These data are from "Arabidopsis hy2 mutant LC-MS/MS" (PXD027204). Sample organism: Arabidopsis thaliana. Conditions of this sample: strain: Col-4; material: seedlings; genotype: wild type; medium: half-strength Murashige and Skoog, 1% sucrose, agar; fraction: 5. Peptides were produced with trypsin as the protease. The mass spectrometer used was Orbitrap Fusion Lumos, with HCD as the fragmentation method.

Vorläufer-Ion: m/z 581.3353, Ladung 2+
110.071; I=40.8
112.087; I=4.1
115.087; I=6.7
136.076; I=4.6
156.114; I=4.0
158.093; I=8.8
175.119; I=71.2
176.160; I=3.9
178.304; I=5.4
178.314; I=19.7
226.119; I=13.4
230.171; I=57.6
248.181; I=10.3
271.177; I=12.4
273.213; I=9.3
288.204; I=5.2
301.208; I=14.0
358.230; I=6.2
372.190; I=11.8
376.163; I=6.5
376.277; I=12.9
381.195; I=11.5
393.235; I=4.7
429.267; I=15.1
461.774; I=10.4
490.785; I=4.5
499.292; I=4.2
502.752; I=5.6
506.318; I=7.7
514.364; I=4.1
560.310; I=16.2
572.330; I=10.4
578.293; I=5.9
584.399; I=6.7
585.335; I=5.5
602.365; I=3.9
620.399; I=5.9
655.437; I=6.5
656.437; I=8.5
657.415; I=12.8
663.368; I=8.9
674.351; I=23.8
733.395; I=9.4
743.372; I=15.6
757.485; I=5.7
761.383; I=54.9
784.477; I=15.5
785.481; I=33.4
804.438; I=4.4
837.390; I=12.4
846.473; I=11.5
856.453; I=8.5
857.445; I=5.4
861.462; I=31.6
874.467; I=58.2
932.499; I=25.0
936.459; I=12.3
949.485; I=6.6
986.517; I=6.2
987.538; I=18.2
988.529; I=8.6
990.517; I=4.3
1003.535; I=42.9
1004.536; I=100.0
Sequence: [+229.1629]-AGAMNSLIR [0.99]
Modified residues: a TMT 6/10/11-plex tag on the N-terminus; Molecular formula: C46[13C]4H89N14[15N]O14S; Calculated mass: 1160.6539 Da; Explained intensity: 45%; Bond coverage: 8 of 8; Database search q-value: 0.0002
Matched peaks:
| m/z | ion |
|---|---|
| 112.087 | Imm-R-NH3 |
| 158.093 | y1-NH3 |
| 175.119 | y1 |
| 230.171 | tag ion |
| 271.177 | y2-NH3 |
| 273.213 | a1 |
| 288.204 | y2 |
| 301.208 | b1 |
| 358.230 | b2 |
| 429.267 | b3 |
| 560.310 | b4 |
| 572.330 | p-H2O^2+ |
| 585.335 | y5-NH3 |
| 602.365 | y5 |
| 674.351 | b5 |
| 743.372 | b6-H2O |
| 761.383 | b6 |
| 804.438 | y7 |
| 846.473 | a7 |
| 856.453 | b7-H2O |
| 857.445 | b7-NH3 |
| 861.462 | y8 |
| 874.467 | b7 |